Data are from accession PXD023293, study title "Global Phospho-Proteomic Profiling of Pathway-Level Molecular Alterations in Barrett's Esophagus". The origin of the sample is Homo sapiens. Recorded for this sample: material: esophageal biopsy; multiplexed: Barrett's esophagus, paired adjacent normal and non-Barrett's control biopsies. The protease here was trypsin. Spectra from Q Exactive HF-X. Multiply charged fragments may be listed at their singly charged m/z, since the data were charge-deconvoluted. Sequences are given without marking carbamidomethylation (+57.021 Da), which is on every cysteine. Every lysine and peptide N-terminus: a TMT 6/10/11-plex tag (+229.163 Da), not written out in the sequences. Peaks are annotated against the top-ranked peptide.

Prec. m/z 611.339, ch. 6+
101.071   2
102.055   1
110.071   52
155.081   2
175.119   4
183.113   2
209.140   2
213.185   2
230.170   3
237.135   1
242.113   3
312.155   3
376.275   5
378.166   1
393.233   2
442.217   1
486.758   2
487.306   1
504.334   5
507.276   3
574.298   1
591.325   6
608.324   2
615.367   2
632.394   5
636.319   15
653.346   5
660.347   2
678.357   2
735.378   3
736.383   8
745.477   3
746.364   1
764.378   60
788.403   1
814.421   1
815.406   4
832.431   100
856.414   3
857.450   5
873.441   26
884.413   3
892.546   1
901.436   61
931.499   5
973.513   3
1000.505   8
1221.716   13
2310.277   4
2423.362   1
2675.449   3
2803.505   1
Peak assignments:
101.07  Imm-Q
102.06  Imm-E
110.07  Imm-H
230.17  intact tag
376.28  y1
487.31  y2-NH3
504.33  y2
615.37  y3-H2O
2310.28  b14
2423.36  b15
2675.45  b17
2803.51  b18
Sequence: LKNQSESHKQAQENLHDQVQEQK
Confidence: very likely
PTMs: only the fixed ones | Chemical formula: C145[13C]16H264N42[15N]4O50 | Theoretical neutral mass: 3661.9948 Da | Share of listed intensity explained: 17% | Cleavages seen: 6 of 22 | Protein: Early endosome antigen 1 (EEA1, Q15075) | Measured neutral mass: 3661.990 Da | Order not fixed by the main ion series: L1-N14, H16-D17, V19-E21